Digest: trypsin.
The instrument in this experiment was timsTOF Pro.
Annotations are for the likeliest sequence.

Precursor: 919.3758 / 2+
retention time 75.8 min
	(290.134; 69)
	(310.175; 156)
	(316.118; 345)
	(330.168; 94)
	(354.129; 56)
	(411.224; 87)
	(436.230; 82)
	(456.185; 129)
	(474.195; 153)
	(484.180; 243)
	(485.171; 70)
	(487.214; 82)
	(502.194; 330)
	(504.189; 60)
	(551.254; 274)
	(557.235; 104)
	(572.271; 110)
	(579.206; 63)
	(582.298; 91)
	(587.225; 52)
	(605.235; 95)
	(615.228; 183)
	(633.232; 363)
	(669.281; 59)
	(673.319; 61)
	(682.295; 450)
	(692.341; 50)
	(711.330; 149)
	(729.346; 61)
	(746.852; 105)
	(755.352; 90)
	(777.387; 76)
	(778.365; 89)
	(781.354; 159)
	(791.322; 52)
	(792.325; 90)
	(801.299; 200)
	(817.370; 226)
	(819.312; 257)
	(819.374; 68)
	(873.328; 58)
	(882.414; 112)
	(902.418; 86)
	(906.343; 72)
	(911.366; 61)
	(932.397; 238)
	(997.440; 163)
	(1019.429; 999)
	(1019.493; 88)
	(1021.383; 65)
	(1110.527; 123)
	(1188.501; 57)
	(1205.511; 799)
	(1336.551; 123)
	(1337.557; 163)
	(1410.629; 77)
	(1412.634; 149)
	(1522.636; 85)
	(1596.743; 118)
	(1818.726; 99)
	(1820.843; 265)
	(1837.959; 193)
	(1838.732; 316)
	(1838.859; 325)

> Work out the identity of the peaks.
y9: 1019.429
y10: 1205.511
b5: 633.232
b3: 316.118
b4: 502.194
b6: 819.312
b4-H2O: 484.180
y8: 932.397
y7: 817.370
b6-H2O: 801.299
b5-H2O: 615.228
y11 iso1: 1337.557
y2: 310.175
a4: 474.195
y11: 1336.551
y4: 572.271
a5: 605.235
y12: 1522.636
b7: 906.343
y5: 673.319
int. GEWM: 504.189
a6: 791.322

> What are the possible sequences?
EGEWMWSDGSTFDYK
Certainty: firm, 99%